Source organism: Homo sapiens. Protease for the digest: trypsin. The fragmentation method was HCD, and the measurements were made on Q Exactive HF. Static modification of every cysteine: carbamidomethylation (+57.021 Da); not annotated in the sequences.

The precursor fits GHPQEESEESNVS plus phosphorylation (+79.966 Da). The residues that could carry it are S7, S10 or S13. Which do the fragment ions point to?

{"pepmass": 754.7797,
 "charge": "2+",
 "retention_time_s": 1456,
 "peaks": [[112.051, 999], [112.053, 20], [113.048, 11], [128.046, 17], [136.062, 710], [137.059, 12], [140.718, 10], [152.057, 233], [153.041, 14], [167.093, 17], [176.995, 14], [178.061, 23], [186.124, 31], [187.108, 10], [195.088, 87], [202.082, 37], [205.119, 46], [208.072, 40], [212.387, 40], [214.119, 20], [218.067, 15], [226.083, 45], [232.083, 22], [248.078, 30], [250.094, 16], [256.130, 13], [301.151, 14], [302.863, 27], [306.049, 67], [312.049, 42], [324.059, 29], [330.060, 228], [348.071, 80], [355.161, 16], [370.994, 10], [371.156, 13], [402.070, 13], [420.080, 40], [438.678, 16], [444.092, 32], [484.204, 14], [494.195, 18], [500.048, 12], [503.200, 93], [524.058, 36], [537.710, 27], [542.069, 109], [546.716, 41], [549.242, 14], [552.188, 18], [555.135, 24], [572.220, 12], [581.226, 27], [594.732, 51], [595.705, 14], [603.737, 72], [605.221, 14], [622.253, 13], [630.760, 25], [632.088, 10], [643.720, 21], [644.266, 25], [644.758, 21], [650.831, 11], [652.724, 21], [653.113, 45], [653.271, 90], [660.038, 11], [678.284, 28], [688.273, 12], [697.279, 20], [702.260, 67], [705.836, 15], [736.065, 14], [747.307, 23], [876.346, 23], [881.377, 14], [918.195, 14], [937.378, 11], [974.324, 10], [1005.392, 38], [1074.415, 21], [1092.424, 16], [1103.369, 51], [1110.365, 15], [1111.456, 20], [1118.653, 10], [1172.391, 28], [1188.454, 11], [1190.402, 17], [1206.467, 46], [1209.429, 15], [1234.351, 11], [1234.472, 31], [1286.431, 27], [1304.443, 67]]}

ion(s): b9 2+ at 552.188, b8 at 974.324 and b9 at 1103.369 | fits: S7 | does not fit: S10. The observation of b12 2+ at 702.260, b9 at 1103.369 and b11 at 1304.443 is consistent with S7 and inconsistent with S13. S7 is the modified position, so the peptide reads GHPQEES[+79.9663]EESNVS.

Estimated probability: 99%
Marked peaks: 167.093 -> a2, 187.108 -> y2-H2O, 195.088 -> b2, 205.119 -> y2, 301.151 -> y3-H2O, 355.161 -> internal PQE, 438.678 -> b8-H3PO4 2+, 484.204 -> internal PQEE, 503.200 -> b9-H3PO4 2+, 546.716 -> b10-H3PO4 2+, 549.242 -> b5, 552.188 -> b9 2+, 555.135 -> internal EES[+79.9663]E, 595.705 -> b10 2+, 603.737 -> b11-H3PO4 2+, 643.720 -> b11-H2O 2+, 652.724 -> b11 2+, 653.271 -> b12-H3PO4 2+, 678.284 -> b6, 702.260 -> b12 2+, 747.307 -> b7-H3PO4, 876.346 -> b8-H3PO4, 974.324 -> b8, 1005.392 -> b9-H3PO4, 1092.424 -> b10-H3PO4, 1103.369 -> b9, 1172.391 -> b10-H2O, 1190.402 -> b10, 1206.467 -> b11-H3PO4, 1286.431 -> b11-H2O, 1304.443 -> b11